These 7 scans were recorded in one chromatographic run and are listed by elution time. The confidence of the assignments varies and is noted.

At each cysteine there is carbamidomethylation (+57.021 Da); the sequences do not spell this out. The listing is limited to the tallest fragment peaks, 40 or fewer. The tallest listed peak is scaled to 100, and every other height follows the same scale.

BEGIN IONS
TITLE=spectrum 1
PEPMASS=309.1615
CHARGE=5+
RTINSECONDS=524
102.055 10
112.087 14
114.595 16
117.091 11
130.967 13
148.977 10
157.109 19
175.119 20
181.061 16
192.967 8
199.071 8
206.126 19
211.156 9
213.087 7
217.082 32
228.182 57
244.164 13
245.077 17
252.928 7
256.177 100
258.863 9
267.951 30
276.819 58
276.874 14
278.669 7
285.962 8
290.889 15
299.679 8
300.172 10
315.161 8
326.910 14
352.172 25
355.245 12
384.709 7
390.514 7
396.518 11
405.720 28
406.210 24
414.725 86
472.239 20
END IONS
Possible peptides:
- RVVDEDPDERRR, probability 95%
Cleavages seen: 7 of 11
Source protein: Cyclic AMP-responsive element-binding protein 5 (CREB5, Q02930)
Taxon: Homo sapiens
Annotation: 175.119 = y1, 244.164 = y3²⁺, 206.126 = y4³⁺, 414.725 = y6²⁺, 276.819 = y6³⁺, 472.239 = y7²⁺, 315.161 = y7³⁺, 396.518 = y9³⁺, 256.177 = b2, 355.245 = b3, 157.109 = y1-H2O, 299.679 = y4-H2O²⁺, 300.172 = y4-NH3²⁺, 405.720 = y6-H2O²⁺, 406.210 = y6-NH3²⁺, 228.182 = a2, 213.087 = internal DP, 217.082 = internal DE-CO, 245.077 = internal DE, 102.055 = E immonium, 112.087 = R-NH3 immonium

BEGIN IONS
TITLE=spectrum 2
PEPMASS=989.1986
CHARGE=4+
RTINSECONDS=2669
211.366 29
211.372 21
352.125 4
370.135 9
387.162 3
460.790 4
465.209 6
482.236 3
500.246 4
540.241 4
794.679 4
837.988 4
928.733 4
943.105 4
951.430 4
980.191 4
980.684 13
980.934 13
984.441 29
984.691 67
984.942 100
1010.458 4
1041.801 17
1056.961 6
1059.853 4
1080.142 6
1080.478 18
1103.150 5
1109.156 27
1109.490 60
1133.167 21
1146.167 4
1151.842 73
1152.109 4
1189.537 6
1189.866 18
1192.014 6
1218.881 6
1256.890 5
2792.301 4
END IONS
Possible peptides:
- QGNSLGASDGVDNTVRPGDQGSSSQPNSEERGENTSYR selected as M+1, probability 55%
Annotation: 794.679 = y22³⁺, 951.430 = y26³⁺, 1041.801 = y29³⁺, 1080.142 = y30³⁺, 1109.156 = y31³⁺, 1151.842 = y33³⁺, 1189.537 = y34³⁺, 387.162 = b4, 500.246 = b5, 370.135 = b4-NH3, 482.236 = b5-H2O, 540.241 = b6-NH3, 984.441 = precursor-H2O⁴⁺, 984.691 = precursor-NH3⁴⁺, 984.942 = precursor-NH3⁴⁺ iso1, 1080.478 = y30³⁺ iso1, 1109.490 = y31³⁺ iso1, 1189.866 = y34³⁺ iso1

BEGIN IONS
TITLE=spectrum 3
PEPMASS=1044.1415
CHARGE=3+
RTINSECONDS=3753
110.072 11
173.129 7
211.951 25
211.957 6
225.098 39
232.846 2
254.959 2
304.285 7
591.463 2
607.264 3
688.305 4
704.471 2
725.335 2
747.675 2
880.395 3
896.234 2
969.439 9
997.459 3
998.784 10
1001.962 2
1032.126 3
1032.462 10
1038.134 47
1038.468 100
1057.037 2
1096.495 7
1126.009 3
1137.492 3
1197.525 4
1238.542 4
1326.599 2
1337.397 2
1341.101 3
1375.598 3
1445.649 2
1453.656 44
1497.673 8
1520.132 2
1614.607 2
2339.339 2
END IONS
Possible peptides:
- HSPQSSLSDVSEVSSVEHTQESSVQGSCR, probability 90%
Cleavages seen: 10 of 28
Source protein: Nuclear factor interleukin-3-regulated protein (NFIL3, Q16649)
Taxon: Homo sapiens
Annotation: 607.264 = y5, 880.395 = y8, 1137.492 = y10, 1238.542 = y11, 1375.598 = y12, 688.305 = y12²⁺, 1096.495 = y20²⁺, 1197.525 = y22²⁺, 1341.101 = y25²⁺, 1453.656 = y27²⁺, 969.439 = y27³⁺, 225.098 = b2, 997.459 = b19²⁺, 1126.009 = b21²⁺, 1326.599 = b25²⁺, 1038.134 = precursor-H2O³⁺, 110.072 = H immonium, 1038.468 = precursor-H2O³⁺ iso1

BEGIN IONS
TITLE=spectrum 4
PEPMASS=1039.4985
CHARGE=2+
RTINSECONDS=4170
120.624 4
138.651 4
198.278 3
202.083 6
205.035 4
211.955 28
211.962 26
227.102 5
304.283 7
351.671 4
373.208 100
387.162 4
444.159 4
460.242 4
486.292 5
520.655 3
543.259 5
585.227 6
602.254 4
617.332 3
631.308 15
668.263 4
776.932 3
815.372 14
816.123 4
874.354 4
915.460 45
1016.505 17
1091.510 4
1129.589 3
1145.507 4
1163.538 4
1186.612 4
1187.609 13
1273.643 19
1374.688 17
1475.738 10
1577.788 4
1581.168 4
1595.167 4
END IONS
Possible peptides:
- NSANNTTTSGLTPNSMIPEK selected as M+1, probability 90%
Cleavages seen: 12 of 19
Source protein: Zinc finger protein 618 (ZNF618, Q5T7W0)
Taxon: Homo sapiens
Annotation: 373.208 = y3, 486.292 = y4, 617.332 = y5, 915.460 = y8, 1016.505 = y9, 1129.589 = y10, 1186.612 = y11, 1273.643 = y12, 1374.688 = y13, 1475.738 = y14, 202.083 = b2, 387.162 = b4, 602.254 = b6, 585.227 = b6-NH3, 874.354 = b9-NH3, 1145.507 = b12-NH3, 227.102 = internal PE, 543.259 = internal PNSMI, 1187.609 = y11 iso1

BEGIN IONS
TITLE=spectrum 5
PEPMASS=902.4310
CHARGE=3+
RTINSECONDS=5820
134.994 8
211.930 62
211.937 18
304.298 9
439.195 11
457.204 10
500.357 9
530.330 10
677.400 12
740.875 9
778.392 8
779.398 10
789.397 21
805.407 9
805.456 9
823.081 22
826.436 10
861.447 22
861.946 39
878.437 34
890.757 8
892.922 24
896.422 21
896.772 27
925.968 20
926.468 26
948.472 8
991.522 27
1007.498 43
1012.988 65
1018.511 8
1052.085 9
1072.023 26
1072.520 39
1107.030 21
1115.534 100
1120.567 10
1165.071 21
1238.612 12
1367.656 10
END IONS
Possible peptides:
- GSSGSVSEYEIQIEGDHEQGDLLVR selected as M+1, probability 90%
Cleavages seen: 10 of 24
Source protein: Zinc finger and BTB domain-containing protein 34 (ZBTB34, Q8NCN2)
Taxon: Homo sapiens
Annotation: 500.357 = y4, 1238.612 = y11, 1367.656 = y12, 740.875 = y13²⁺, 861.447 = y15²⁺, 925.968 = y16²⁺, 1007.498 = y17²⁺, 1072.023 = y18²⁺, 1115.534 = y19²⁺, 1165.071 = y20²⁺, 1107.030 = y19-NH3²⁺, 457.204 = b6-H2O, 896.422 = precursor-NH3³⁺, 861.946 = y15²⁺ iso1, 926.468 = y16²⁺ iso1, 1072.520 = y18²⁺ iso1

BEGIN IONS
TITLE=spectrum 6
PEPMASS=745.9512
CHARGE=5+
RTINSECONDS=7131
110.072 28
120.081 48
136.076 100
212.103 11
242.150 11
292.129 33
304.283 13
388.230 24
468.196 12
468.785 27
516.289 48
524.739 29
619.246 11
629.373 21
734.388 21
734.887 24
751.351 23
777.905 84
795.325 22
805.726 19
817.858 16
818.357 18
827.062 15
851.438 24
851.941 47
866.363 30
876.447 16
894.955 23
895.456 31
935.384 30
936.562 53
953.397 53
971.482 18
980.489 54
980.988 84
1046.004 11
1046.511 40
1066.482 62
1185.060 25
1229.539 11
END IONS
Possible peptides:
- DDRGSYTASIYQNYMGNSFSGYSHSPPLLQVNR selected as M+1, probability 85%
Cleavages seen: 15 of 32
Source protein: Nuclear factor interleukin-3-regulated protein (NFIL3, Q16649)
Taxon: Homo sapiens
Annotation: 388.230 = y3, 516.289 = y4, 629.373 = y5, 936.562 = y8, 468.785 = y8²⁺, 734.388 = y13²⁺, 777.905 = y14²⁺, 851.438 = y15²⁺, 894.955 = y16²⁺, 980.489 = y18²⁺, 1046.004 = y19²⁺, 795.325 = b7, 866.363 = b8, 953.397 = b9, 1066.482 = b10, 1229.539 = b11, 817.858 = b14²⁺, 971.482 = y18-H2O²⁺, 935.384 = b9-H2O, 468.196 = b9-H2O²⁺, 524.739 = b10-H2O²⁺, 242.150 = internal LQ, 292.129 = internal YQ, 110.072 = H immonium, 120.081 = F immonium, 136.076 = Y immonium, 734.887 = y13²⁺ iso1, 818.357 = b14²⁺ iso1, 851.941 = y15²⁺ iso1, 895.456 = y16²⁺ iso1, 980.988 = y18²⁺ iso1, 1046.511 = y19²⁺ iso1

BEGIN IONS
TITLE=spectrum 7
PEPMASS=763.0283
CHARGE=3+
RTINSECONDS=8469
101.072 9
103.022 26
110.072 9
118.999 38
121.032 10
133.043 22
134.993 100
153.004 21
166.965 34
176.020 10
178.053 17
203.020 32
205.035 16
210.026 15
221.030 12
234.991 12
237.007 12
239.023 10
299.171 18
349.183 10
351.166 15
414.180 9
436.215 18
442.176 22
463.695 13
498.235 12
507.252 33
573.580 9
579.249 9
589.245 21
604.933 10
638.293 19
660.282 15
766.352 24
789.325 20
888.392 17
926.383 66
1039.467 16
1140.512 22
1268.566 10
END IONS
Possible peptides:
- QGLCFAEVLQTICQMASSSR selected as M+1, probability 90%
Cleavages seen: 10 of 19
Source protein: Fibrillin-2 (FBN2, P35556)
Taxon: Homo sapiens
Annotation: 349.183 = y3, 436.215 = y4, 507.252 = y5, 638.293 = y6, 766.352 = y7, 926.383 = y8, 463.695 = y8²⁺, 1039.467 = y9, 1140.512 = y10, 1268.566 = y11, 299.171 = b3, 442.176 = b4-NH3, 589.245 = b5-NH3, 660.282 = b6-NH3, 789.325 = b7-NH3, 888.392 = b8-NH3, 101.072 = a1, 133.043 = C(cam) immonium

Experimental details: The sample under study is from Homo sapiens. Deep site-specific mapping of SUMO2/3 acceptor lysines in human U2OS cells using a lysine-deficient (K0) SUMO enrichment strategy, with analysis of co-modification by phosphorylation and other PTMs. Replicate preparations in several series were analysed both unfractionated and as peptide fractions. Sample conditions: strain: U2OS; material: cells; method: Q Exactive HF. Digestion enzyme: trypsin. Fragmented by HCD.